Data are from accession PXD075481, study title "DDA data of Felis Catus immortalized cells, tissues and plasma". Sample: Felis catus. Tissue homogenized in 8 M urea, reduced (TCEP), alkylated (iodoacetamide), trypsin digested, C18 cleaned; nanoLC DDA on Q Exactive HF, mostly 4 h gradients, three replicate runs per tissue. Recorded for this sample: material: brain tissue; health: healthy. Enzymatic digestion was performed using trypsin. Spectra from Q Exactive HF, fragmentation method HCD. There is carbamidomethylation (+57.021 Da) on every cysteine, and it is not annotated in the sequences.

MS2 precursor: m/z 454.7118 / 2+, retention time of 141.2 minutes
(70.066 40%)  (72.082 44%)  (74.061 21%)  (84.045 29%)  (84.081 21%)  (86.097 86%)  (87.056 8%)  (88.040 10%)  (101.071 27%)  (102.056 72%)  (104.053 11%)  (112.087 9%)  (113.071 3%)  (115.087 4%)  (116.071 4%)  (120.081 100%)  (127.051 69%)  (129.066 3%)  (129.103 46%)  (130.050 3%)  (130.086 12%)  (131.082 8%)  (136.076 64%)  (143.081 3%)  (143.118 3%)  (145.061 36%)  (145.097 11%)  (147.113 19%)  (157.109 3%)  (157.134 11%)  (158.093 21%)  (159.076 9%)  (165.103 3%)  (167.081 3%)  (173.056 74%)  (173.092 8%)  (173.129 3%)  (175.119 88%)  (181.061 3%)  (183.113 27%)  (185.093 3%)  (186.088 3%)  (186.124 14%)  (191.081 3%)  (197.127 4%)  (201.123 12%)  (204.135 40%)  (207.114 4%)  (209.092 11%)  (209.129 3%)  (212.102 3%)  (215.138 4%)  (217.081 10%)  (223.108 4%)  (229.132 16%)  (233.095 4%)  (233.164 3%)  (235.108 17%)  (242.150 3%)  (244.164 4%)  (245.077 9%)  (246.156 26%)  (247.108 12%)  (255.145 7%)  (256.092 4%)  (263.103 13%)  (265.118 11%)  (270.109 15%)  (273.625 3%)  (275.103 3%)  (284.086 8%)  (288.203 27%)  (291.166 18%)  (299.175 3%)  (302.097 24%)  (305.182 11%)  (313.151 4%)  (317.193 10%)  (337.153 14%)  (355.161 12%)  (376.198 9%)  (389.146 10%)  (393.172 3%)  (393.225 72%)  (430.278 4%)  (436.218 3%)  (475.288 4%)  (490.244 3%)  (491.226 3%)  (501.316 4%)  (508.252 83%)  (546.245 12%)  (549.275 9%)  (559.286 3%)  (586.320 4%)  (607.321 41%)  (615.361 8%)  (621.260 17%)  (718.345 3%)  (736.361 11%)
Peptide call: GDEVDFAR (high)
Modifications: none; Theoretical neutral mass: 907.4036 Da; Cleavages seen: 6 of 7; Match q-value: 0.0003; Organism: Felis catus; Neutral mass: 907.409 Da
Identified fragments:
72.082,immonium V
84.045,immonium E-H2O
88.040,immonium D
102.056,immonium E
112.087,immonium R-NH3
120.081,immonium F
145.061,a2
157.109,y1-H2O
158.093,y1-NH3
173.056,b2
175.119,y1
229.132,y2-NH3
246.156,y2
284.086,b3-H2O
302.097,b3
376.198,y3-NH3
393.225,y3
490.244,y4-H2O
491.226,y4-NH3
508.252,y4
607.321,y5
736.361,y6